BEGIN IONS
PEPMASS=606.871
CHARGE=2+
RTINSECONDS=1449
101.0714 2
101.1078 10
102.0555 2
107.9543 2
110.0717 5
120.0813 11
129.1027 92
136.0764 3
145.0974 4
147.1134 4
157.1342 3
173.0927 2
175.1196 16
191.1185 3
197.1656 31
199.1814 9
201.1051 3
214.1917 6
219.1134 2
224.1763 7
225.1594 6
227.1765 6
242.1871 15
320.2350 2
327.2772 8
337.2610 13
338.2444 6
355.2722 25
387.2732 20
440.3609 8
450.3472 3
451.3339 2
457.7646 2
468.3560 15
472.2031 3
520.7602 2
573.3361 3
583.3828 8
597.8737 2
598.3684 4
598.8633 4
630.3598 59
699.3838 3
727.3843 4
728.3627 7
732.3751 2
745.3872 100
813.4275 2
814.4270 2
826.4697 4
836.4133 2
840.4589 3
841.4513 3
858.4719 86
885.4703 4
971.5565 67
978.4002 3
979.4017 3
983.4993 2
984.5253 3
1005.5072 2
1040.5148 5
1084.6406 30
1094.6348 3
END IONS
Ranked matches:
  KLILN(deam)GADIVR - confident, 99%
Modified residues: deamidation on N5
Calculated mass: 1211.7238 Da
Share of listed intensity explained: 70%
Taxon: Nitratidesulfovibrio vulgaris
Measured neutral mass: 1211.727 Da
Labelled peaks:
- a1, 101.1078
- y1, 175.1196
- int(LI-28), 199.1814
- a2, 214.1917
- b2-18, 224.1763
- b2-17, 225.1594
- int(LI), 227.1765
- b2, 242.1871
- a3, 327.2772
- b3-18, 337.2610
- b3-17, 338.2444
- b3, 355.2722
- y3, 387.2732
- a4, 440.3609
- b4-18, 450.3472
- b4-17, 451.3339
- b4, 468.3560
- y5, 573.3361
- b5, 583.3828
- y6, 630.3598
- y7-17, 728.3627
- y7, 745.3872
- b8, 826.4697
- y8-18, 840.4589
- y8-17, 841.4513
- y8, 858.4719
- y9, 971.5565
- y10, 1084.6406

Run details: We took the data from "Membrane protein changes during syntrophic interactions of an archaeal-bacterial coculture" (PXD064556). Species listed for the study: Nitratidesulfovibrio vulgaris str. Hildenborough and Methanococcus maripaludis S2. The sample: material: whole cells; medium: CCMA medium, anaerobic, 37 °C; time: stationary phase. Cleavage enzyme: trypsin. Fragment spectra were generated by HCD and measured on Orbitrap Exploris 480.